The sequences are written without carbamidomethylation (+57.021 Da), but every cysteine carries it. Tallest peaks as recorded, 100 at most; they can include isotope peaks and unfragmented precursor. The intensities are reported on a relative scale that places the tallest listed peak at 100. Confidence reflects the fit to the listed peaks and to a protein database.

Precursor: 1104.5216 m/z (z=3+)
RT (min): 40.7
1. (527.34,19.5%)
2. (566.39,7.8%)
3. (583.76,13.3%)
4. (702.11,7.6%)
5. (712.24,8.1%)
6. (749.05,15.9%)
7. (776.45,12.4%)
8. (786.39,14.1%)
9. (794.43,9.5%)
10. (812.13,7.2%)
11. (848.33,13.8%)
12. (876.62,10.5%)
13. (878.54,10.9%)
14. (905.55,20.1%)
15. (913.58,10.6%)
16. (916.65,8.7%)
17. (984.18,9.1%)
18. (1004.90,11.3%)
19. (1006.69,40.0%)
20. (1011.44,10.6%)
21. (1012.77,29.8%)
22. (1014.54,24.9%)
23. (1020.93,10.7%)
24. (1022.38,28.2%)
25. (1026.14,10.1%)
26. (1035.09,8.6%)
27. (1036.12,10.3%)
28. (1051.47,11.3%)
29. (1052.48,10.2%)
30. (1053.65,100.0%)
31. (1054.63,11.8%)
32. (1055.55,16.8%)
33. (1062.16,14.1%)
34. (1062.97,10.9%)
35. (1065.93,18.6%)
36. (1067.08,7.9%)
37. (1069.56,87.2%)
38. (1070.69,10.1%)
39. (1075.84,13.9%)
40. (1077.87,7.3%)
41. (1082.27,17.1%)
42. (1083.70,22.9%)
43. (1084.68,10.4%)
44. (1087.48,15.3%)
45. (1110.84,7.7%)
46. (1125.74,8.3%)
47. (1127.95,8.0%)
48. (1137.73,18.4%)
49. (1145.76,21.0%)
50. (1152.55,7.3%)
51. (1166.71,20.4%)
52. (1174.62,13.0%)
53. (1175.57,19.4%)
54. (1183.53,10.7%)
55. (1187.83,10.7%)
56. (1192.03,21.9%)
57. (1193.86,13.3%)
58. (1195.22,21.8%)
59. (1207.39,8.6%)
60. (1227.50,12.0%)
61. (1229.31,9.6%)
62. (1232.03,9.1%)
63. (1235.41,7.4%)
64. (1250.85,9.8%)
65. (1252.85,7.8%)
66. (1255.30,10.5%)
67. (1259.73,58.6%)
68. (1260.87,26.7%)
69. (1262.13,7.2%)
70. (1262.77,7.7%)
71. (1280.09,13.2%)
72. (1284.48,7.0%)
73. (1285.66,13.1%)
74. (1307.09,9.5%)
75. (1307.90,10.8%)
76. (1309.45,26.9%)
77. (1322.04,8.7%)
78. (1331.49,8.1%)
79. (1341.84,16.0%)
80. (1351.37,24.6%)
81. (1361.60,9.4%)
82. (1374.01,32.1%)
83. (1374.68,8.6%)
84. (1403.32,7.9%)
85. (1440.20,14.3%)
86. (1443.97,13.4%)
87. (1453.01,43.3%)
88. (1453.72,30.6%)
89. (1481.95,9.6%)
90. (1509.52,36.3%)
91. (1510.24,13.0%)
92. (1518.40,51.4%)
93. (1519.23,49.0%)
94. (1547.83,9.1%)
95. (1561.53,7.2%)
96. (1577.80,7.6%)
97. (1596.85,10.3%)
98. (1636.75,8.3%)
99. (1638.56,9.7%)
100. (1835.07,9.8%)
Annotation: y6 at 786.39; y9 +PGI at 1053.65; y10 +I at 1166.71; y18(3+) at 702.11; y20(2+) +DA at 1145.76; y21(2+) +V at 1195.22; y22(2+) +E at 1259.73; y23(2+) +V at 1309.45; y24(2+) +E at 1374.01; y26(2+) +GT at 1453.01; y27(2+) +M at 1518.40; y27(3+) at 1012.77; b5 at 566.39; b7 +EV at 794.43; b9 +EV at 1022.38; b10 +D at 1137.73; b14 at 1596.85; b22(2+) at 1207.39; y11-17 at 1262.77; b7-18 at 776.45; b8-18 at 905.55; y9 13C at 1054.63
Matches: {"YLMGTEVEVDAICDGTDYLIPGIMEHIEK": "secure"}
Modifications: only the fixed ones | Elemental formula: C145H227N33O49S3 | Monoisotopic mass: 3310.5448 Da | Error: -0.5 ppm | Share of listed intensity explained: 34% | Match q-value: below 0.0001 | Protein match: Carbamoyl phosphate synthase large chain (carB, A0ABT5UR16) | Residues: 750-778

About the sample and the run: Species: Eubacterium limosum. Experimental condition: strain: ATCC 8486; material: cells; medium: defined medium with 50 mM proline betaine; treatment: growth substrate proline betaine. Proteins were proteolysed with trypsin. MS instrument: Orbitrap Fusion. MS2 resolution: low (0.5 m/z tolerance).